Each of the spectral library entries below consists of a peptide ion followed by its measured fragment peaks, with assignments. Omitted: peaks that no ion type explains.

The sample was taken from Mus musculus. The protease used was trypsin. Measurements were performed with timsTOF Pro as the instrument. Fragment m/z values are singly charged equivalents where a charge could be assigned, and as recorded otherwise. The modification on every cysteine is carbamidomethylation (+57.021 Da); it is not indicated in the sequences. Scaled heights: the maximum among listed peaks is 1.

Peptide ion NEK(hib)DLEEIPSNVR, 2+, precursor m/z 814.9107
BEGIN PEAKS
(572.315, 1.000) y5
(573.248, 0.248) b4
(685.396, 0.246) y6
(943.484, 0.123) y8
(1057.505, 0.462) b8
(1171.603, 0.135) y10
(1385.730, 0.142) y11
END PEAKS
ID confidence: high

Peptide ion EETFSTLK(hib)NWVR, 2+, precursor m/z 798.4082
BEGIN PEAKS
(342.129, 0.034) b3-H2O
(460.260, 0.044) y3
(489.197, 0.077) b4-H2O
(574.311, 0.106) y4
(576.230, 0.066) b5-H2O
(669.358, 0.074) y10++
(788.438, 0.158) y5
(789.895, 0.100) p-NH3++
(901.518, 0.086) y6
(1002.575, 0.324) y7
(1089.607, 0.354) y8
(1236.685, 0.079) y9
(1337.710, 0.052) y10
(1595.811, 1.000) p
END PEAKS
ID confidence: high

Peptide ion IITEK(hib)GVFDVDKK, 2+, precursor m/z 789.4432
BEGIN PEAKS
(390.234, 0.023) y3
(419.193, 0.010) GVFD internal
(439.258, 0.019) b4-H2O
(445.228, 0.015) TEK(hib) internal
(489.302, 0.035) y4
(728.423, 0.011) b6
(827.490, 0.013) b7
(850.465, 0.011) y7
(907.487, 0.067) y8
(1089.585, 0.016) b9
(1121.614, 0.054) y9
(1351.705, 0.128) y11
(1464.777, 0.027) y12
(1577.876, 1.000) p
END PEAKS
ID confidence: high